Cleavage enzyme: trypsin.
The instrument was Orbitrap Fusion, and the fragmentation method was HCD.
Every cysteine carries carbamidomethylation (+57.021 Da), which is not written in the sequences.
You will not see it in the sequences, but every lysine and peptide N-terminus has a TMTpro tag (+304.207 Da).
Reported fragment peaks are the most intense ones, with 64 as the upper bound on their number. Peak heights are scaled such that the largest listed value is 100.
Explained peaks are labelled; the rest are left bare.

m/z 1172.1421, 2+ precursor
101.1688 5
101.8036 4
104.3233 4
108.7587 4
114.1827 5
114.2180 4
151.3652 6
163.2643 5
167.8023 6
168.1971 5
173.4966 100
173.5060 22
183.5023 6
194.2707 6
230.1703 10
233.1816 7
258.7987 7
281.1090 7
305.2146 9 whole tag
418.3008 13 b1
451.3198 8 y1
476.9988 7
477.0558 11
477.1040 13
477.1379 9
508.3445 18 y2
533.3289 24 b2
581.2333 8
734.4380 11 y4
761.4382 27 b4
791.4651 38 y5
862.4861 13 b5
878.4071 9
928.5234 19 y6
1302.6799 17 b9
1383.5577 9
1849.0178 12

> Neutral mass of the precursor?
Computed: 2342.270 Da. Method: (m/z − 1.00728) × 2.

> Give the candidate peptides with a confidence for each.
LDIDTPDIDIHGPEGK (confidence 0.99)

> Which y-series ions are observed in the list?
y1, y2, y4, y5 and y6.

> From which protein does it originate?
AHNAK nucleoprotein (Ahnak, E9Q616), residues 4338 to 4353.

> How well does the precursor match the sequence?
The error is +3.5 ppm relative to the theoretical m/z of 1172.1380.